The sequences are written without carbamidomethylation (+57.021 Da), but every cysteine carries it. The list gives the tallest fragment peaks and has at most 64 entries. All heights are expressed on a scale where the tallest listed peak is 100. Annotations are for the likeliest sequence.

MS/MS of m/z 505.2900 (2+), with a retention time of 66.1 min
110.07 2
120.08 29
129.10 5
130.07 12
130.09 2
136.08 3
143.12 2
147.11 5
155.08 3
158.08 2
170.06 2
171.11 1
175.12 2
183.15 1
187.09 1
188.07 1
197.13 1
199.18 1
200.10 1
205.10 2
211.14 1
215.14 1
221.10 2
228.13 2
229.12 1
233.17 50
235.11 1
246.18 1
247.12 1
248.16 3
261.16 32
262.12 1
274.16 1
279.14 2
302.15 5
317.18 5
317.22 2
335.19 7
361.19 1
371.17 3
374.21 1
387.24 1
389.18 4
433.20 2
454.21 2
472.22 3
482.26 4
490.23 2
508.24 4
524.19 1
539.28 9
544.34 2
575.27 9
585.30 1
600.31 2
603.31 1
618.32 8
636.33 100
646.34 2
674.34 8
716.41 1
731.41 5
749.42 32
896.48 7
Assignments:
mz,ion
120.08,immonium F
129.10,y1-H2O+
130.09,y1-NH3+
147.11,y1+
155.08,int(PG)
183.15,int(LP-CO)
205.10,int(GF)
211.14,int(LP)
233.17,a2+
235.11,int(FS)
248.16,y2+
261.16,b2+
302.15,int(PGF)
317.18,y3-H2O+
335.19,y3+
389.18,int(PGFS)
482.26,y4+
490.23,int(PGFST)
539.28,y5+
618.32,y6-H2O+
636.33,y6+
731.41,y7-H2O+
749.42,y7+
896.48,y8+
First choice: LFLPGFSTK 0.99
Modifications: none; Molecular formula: C50H76N10O12; Cleavages seen: 8 of 8

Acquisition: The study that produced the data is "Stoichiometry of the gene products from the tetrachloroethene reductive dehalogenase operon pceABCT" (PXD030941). The sample was digested using trypsin. MS instrument: Orbitrap Exploris 480.